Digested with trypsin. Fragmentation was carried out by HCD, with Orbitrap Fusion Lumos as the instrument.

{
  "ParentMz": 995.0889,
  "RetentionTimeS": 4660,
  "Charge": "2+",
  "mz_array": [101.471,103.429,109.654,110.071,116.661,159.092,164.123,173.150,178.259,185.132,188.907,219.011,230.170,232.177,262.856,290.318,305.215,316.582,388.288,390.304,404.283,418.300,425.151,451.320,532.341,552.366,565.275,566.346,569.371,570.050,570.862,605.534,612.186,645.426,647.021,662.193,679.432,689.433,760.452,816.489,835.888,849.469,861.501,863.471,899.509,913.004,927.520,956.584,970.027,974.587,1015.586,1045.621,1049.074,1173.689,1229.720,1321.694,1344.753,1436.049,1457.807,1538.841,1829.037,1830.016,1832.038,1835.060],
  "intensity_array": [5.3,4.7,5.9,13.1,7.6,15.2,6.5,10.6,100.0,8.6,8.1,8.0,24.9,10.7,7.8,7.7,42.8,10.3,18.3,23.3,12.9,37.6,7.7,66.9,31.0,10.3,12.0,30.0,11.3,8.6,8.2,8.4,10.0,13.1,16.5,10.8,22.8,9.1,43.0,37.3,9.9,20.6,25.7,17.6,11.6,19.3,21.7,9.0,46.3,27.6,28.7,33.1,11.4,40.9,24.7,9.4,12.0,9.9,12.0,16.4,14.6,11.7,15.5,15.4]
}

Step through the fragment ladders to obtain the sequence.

Converting the precursor at m/z 995.0889 (2+) to neutral mass gives 1988.163 Da.

y ladder as read from the C-terminus, with water plus a proton (19.018) as the base:
y1 451.320: +432.302 = K(+304.21)
y2 566.346: +115.026 = D
y3 679.432: +113.086 = L/I
y4 816.489: +137.057 = H
y6 1015.586: +199.097 = possibly A + Q (order not shown)
y8 1229.720: +214.134 = possibly L/I + T (order not shown)
y9 1344.753: +115.033 = D
Gap from the last y ion to MH+: 644.42 = an unread stretch

For the b series, read from the N-terminus and start from a proton (1.007):
b1 418.300: +417.293 = L/I with the terminal +304.21
b2 532.341: +114.041 = N
b3 645.426: +113.085 = L/I
b4 760.452: +115.026 = D
b5 861.501: +101.049 = T
b6 974.587: +113.086 = L/I
b7 1045.621: +71.034 = A
b8 1173.689: +128.068 = Q
b 1538.841: +365.152 = an unread stretch
Gap between the last b ion and the whole peptide (MH+, less water): 432.32 = K(+304.21)

The matched peptide reads [+304.2071]-LNLDTLAQHLDK[+304.2071] and has a calculated mass of 1988.155 Da. The ladders do not distinguish L from I.

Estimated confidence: firm, 99%
Ions assigned: [(110.071, "immonium H"), (305.215, "tag ion"), (390.304, "a1"), (418.300, "b1"), (451.320, "y1"), (532.341, "b2"), (566.346, "y2"), (645.426, "b3"), (679.432, "y3"), (760.452, "b4"), (816.489, "y4"), (861.501, "b5"), (927.520, "y5-NH3"), (974.587, "b6"), (1015.586, "y6"), (1045.621, "b7"), (1173.689, "b8"), (1229.720, "y8"), (1344.753, "y9"), (1538.841, "b11")]